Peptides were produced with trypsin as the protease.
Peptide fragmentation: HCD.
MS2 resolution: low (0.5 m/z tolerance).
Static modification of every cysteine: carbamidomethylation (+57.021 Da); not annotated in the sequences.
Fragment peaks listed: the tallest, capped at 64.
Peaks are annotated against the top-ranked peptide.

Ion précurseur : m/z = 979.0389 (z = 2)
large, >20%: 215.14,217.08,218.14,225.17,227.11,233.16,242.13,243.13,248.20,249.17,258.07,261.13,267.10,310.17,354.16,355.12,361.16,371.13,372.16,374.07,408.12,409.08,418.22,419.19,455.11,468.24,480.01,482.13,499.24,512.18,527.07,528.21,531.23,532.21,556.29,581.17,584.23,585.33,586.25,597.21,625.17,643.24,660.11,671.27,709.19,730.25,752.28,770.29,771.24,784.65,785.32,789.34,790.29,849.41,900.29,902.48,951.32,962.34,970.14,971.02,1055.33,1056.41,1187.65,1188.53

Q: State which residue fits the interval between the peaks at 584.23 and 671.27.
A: The gap equals 87.04 and corresponds to serine (S), which has a residue mass of 87.03.

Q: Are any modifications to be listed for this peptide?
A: No, nothing to report.

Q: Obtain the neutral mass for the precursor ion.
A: 1956.063 Da, i.e. (m/z − 1.00728) × 2.

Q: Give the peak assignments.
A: 248.20: y2, 361.16: y3, 418.22: y4, 531.23: y5, 660.11: y6, 789.34: y7, 902.48: y8, 1187.65: y11, 784.65: y15²⁺, 849.41: y16²⁺, 261.13: b2, 527.07: b4, 584.23: b5, 671.27: b6, 770.29: b7, 1055.33: b10, 752.28: b7-H2O, 233.16: a2, 970.14: prec-H2O²⁺

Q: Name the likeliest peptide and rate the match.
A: FIEHGSVTALLEEIGLTK (confident, 99%)

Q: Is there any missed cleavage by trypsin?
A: No missed cleavages.

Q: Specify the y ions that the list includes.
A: y2, y3, y4, y5, y6, y7, y8, y11, y15 and y16.